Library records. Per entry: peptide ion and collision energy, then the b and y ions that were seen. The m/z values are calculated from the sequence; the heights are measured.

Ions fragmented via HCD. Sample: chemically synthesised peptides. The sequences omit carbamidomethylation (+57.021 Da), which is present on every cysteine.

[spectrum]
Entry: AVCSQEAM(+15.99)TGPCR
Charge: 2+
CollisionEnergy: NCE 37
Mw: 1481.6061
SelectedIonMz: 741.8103
[171.113, 52] b2
[175.119, 27] y1
[331.143, 45] b3
[335.150, 6] y2
[369.157, 2] y6(2+)
[418.175, 4] b4
[432.202, 48] y3
[489.224, 100] y4
[546.234, 6] b5
[590.271, 88] y5
[656.758, 1] y11(2+)
[675.277, 4] b6
[737.307, 35] y6
[746.314, 1] b7
[808.344, 61] y7
[937.387, 48] y8
[1065.445, 19] y9
[1152.477, 33] y10
[1312.508, 12] y11

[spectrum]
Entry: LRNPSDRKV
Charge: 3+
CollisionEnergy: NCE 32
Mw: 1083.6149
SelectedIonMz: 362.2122
[118.086, 11] y1
[201.645, 8] y3(2+)
[270.192, 35] b2
[351.201, 11] y6(2+)
[384.235, 100] b3
[402.282, 22] y3
[484.275, 10] b8(2+)
[486.273, 8] y8(2+)
[517.309, 51] y4
[604.341, 56] y5
[683.347, 14] b6
[701.394, 18] y6

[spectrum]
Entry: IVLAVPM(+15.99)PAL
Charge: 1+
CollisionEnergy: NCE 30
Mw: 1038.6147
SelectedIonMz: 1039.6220
[213.160, 14] b2
[300.192, 92] y3
[326.244, 27] b3
[397.281, 45] b4
[447.227, 9] y4
[496.349, 8] b5
[544.280, 100] y5
[593.402, 2] b6
[643.348, 5] y6

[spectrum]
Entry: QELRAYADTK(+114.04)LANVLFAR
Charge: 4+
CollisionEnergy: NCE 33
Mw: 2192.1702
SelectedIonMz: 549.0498
[175.119, 15] y1
[246.156, 13] y2
[253.658, 3] y4(2+)
[258.108, 4] b2
[393.224, 86] y3
[506.309, 100] y4
[524.757, 7] b9(2+)
[527.294, 2] b4
[573.343, 2] y9(2+)
[598.331, 3] b5
[605.377, 32] y5
[623.867, 2] y10(2+)
[719.420, 45] y6
[737.886, 3] b12(2+)
[761.394, 3] b6
[790.457, 36] y7
[832.431, 3] b7
[903.541, 16] y8
[947.458, 6] b8
[1048.506, 17] b9

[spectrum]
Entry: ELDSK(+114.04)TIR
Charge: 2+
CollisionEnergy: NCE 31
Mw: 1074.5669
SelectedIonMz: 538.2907
[175.119, 26] y1
[243.134, 9] b2
[288.203, 16] y2
[316.198, 2] y4(2+)
[358.161, 2] b3
[359.714, 17] y5(2+)
[389.251, 47] y3
[417.227, 14] y6(2+)
[445.193, 2] b4
[473.769, 8] y7(2+)
[631.389, 23] y4
[718.421, 41] y5
[833.448, 100] y6
[946.532, 4] y7

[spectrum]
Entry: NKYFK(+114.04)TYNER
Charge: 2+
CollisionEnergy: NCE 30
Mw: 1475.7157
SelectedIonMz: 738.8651
[175.119, 10] y1
[243.145, 33] b2
[304.162, 2] y2
[406.208, 34] b3
[418.204, 7] y3
[536.265, 5] y7(2+)
[553.277, 14] b4
[581.268, 12] y4
[617.796, 7] y8(2+)
[681.844, 39] y9(2+)
[682.315, 42] y5
[795.415, 7] b5
[896.462, 2] b6
[924.453, 40] y6
[1071.522, 87] y7
[1234.585, 100] y8

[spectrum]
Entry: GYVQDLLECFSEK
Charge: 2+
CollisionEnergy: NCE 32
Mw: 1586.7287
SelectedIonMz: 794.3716
[147.113, 13] y1
[221.092, 100] b2
[276.155, 10] y2
[320.160, 34] b3
[363.187, 38] y3
[448.219, 3] b4
[456.710, 2] y7(2+)
[510.256, 29] y4
[563.246, 6] b5
[634.795, 3] y10(2+)
[670.286, 59] y5
[676.330, 6] b6
[789.414, 2] b7
[799.329, 76] y6
[912.413, 69] y7
[1025.497, 39] y8
[1140.524, 73] y9
[1268.583, 34] y10
[1367.651, 9] y11

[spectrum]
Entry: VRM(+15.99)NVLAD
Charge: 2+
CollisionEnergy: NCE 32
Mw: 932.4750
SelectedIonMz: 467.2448
[134.045, 36] y1
[205.082, 53] y2
[256.177, 3] b2
[259.131, 7] b4(2+)
[308.665, 22] b5(2+)
[318.166, 3] y3
[365.207, 3] b6(2+)
[403.212, 3] b3
[517.255, 42] b4
[616.324, 100] b5
[729.408, 69] b6
[800.445, 8] b7
[834.414, 9] y7

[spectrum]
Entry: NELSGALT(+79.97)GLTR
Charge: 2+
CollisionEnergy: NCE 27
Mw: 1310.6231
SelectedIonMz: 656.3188
[175.119, 6] y1
[244.093, 93] b2
[276.167, 10] y2
[357.177, 55] b3
[389.251, 3] y3
[444.209, 17] b4
[446.272, 20] y4
[478.234, 4] y9(2+)
[534.776, 18] y10(2+)
[572.267, 4] b6
[627.286, 8] y5
[740.370, 12] y6
[811.407, 9] y7
[868.429, 48] y8
[955.461, 100] y9
[1068.545, 48] y10

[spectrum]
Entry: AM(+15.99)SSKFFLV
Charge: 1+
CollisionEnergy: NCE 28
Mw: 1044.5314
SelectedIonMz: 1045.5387
[219.080, 16] b2
[306.112, 11] b3
[393.144, 14] b4
[521.239, 25] b5
[653.402, 19] y5
[668.307, 69] b6
[740.434, 10] y6
[815.376, 77] b7
[827.466, 12] y7
[928.460, 100] b8